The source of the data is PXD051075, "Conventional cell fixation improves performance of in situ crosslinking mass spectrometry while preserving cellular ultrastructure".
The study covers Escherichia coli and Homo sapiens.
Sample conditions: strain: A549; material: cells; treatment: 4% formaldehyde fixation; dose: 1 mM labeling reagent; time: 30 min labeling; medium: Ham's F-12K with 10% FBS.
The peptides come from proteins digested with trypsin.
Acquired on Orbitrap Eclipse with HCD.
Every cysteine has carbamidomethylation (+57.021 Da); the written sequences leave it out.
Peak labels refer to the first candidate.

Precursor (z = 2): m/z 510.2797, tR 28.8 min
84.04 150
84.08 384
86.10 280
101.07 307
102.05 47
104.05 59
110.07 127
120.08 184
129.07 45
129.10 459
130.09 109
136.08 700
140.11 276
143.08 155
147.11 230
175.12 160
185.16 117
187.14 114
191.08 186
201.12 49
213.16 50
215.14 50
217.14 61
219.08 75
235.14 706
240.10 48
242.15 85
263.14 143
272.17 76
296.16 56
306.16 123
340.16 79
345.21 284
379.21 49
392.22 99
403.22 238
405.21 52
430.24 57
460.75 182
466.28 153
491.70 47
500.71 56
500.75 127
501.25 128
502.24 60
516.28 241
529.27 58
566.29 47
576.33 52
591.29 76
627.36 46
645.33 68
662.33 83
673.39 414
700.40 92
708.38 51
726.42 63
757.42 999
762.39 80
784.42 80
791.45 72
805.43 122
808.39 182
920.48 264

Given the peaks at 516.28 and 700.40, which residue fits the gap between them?
A gap of 184.12 fits lysine (K) with propionylation, residue mass 184.12.

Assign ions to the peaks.
imm(K-17) (84.08); y1-18 (129.10); y1-17 (130.09); imm(Y) (136.08); y1 (147.11); a2 (235.14); b2 (263.14); y3 (345.21); y7^2 (379.21); internal YGK[Propionyl] (405.21); y8^2 (460.75); y5 (516.28); y6 (700.40); y7 (757.42); y8 (920.48)

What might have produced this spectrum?
VYGK[Propionyl]GNPTK
Match probability: 90%
Next best: none close

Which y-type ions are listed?
y1, y3, y5, y6, y7 and y8.

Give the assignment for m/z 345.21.
The ion y3 gives the peak at m/z 345.21; it corresponds to the last 3 residues (PTK), charge 1+.

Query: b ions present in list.
b2.